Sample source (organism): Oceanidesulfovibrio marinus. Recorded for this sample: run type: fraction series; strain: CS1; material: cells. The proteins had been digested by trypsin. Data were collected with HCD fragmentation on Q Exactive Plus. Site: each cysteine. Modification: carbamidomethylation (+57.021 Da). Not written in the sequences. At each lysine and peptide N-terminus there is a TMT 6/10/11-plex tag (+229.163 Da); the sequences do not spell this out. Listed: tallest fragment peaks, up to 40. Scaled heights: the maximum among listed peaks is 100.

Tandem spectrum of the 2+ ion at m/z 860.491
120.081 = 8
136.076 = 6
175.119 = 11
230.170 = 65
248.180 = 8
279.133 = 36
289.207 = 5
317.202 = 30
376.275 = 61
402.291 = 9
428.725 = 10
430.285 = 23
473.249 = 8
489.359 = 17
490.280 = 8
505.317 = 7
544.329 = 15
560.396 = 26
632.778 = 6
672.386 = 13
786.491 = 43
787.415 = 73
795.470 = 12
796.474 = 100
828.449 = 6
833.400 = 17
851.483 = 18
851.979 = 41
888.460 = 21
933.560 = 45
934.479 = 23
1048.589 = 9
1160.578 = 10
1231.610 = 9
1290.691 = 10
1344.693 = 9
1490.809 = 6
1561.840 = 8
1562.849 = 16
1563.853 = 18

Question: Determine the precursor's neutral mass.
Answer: The calculation (m/z − 1.00728) × 2 returns 1718.967 Da.

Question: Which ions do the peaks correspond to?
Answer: 376.275 is y1 +K | 489.359 is y2 +L | 560.396 is y3 +A | 786.491 is y5 +PE | 933.560 is y6 +F | 1048.589 is y7 +D | 1290.691 is y9 +NQ | 317.202 is b1 +S | 430.285 is b2 +I | 544.329 is b3 +N | 672.386 is b4 +Q | 787.415 is b5 +D | 934.479 is b6 +F | 1160.578 is b8 +PE | 1231.610 is b9 +A | 1344.693 is b10 +L | 289.207 is a1 | 402.291 is a2 | 851.483 is precursor-H2O^2 | 851.979 is precursor-NH3^2 | 120.081 is imm F | 230.170 is tag ion

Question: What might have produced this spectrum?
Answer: SINQDFPEALK
Match probability: 99%
Could also be: n/a

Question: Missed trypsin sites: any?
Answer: Zero.

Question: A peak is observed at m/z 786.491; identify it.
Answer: The peak at m/z 786.491 is y5: the last 5 residues (PEALK), charge 1+.